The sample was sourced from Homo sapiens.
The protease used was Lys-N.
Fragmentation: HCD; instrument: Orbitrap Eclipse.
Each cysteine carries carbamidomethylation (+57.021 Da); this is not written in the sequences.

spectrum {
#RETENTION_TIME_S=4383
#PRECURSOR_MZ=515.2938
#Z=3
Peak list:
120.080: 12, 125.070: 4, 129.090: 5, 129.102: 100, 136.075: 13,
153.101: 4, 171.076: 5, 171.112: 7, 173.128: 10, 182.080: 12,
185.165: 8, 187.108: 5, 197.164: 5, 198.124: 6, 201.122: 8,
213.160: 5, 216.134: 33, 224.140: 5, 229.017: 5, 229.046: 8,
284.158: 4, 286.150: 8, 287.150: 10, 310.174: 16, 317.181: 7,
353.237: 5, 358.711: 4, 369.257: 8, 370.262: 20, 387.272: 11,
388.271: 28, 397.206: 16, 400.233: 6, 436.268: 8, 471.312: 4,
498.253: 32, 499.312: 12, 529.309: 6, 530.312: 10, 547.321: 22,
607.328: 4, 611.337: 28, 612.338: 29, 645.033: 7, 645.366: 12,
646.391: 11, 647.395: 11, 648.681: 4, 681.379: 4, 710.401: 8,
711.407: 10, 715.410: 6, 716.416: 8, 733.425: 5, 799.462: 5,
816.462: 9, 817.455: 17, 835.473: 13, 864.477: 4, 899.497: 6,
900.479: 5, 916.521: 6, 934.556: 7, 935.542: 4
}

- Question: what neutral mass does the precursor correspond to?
  1542.860 Da, the result of (m/z minus 1.00728) times 3.

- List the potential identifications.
  KFLASVSTVLTSKY, 99%

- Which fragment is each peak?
  120.080 is Imm-F, 136.075 is Imm-Y, 182.080 is y1, 310.174 is y2, 317.181 is int TSK, 397.206 is y3, 498.253 is y4, 529.309 is b5-H2O, 547.321 is b5, 611.337 is y5, 646.391 is b6, 710.401 is y6, 715.410 is b7-H2O, 733.425 is b7, 816.462 is b8-H2O

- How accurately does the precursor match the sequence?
  The error is -4.0 ppm relative to the theoretical m/z of 515.2959.

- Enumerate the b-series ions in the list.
  b5, b6 and b7.

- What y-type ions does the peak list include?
  y1, y2, y3, y4, y5 and y6.